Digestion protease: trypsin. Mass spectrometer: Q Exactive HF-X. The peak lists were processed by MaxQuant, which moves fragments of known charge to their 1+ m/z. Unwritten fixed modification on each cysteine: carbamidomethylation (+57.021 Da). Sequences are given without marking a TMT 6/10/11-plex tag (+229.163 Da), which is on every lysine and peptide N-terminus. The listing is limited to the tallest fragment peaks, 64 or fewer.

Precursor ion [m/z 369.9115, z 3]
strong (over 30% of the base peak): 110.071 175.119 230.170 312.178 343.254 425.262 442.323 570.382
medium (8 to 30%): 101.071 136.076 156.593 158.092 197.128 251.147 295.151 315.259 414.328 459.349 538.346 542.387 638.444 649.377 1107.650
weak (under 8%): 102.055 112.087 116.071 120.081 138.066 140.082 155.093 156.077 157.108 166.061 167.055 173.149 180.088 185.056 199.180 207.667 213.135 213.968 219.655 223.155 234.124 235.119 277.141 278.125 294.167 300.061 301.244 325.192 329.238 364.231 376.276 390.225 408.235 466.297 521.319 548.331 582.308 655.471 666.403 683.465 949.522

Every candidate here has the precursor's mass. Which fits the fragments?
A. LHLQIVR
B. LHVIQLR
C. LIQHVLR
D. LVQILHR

Answer: D, LVQILHR.

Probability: 99%
Matched peaks:
- 101.071: immonium Q
- 110.071: immonium H
- 112.087: immonium R-17
- 156.593: y2^2+
- 157.108: y1-18
- 158.092: y1-17
- 175.119: y1
- 213.135: y3^2+
- 230.170: whole tag
- 294.167: y2-18
- 295.151: y2-17
- 312.178: y2
- 315.259: a1
- 325.192: y5-17^2+
- 343.254: b1
- 364.231: int ILH
- 408.235: y3-17
- 414.328: a2
- 425.262: y3
- 442.323: b2
- 521.319: y4-17
- 538.346: y4
- 542.387: a3
- 570.382: b3
- 649.377: y5-17
- 655.471: a4
- 666.403: y5
- 683.465: b4